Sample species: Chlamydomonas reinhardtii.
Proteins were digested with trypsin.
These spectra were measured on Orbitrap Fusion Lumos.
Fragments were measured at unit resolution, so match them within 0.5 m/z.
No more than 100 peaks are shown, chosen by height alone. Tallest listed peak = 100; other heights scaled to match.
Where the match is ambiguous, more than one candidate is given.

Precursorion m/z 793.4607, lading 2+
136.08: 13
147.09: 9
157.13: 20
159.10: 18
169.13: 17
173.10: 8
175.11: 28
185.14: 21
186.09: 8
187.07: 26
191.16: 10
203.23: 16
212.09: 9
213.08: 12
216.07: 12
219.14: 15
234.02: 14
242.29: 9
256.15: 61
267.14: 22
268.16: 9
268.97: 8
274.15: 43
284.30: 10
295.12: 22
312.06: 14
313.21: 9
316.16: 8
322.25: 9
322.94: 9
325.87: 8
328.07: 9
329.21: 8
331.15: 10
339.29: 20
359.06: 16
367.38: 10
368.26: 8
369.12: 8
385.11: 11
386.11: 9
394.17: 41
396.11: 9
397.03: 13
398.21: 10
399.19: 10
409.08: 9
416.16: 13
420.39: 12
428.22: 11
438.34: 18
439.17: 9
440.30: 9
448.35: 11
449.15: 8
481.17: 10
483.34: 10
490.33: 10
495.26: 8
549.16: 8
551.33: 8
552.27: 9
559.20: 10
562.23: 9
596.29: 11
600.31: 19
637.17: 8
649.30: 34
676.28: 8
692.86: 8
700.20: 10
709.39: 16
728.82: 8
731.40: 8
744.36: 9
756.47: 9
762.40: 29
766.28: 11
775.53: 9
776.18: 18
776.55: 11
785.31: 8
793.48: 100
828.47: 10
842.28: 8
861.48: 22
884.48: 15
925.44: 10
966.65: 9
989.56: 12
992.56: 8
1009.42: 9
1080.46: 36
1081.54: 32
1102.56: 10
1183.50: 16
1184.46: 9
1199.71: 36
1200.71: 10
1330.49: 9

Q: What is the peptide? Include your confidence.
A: DASLPLKVLGTGSLSK
Confidence: 0.99
Also possible: none

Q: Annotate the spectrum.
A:
  256.15 b3-H2O
  274.15 b3
  1199.71 y12
  649.30 y7
  762.40 y8
  187.07 b2
  861.48 y9
  600.31 y12^2
  159.10 a2
  169.13 b2-H2O
  234.02 y2
  216.07 y2-H2O
  989.56 y10
  1200.71 y12 13C
  1102.56 y11
  147.09 y1
  744.36 y8-H2O
  495.26 y10^2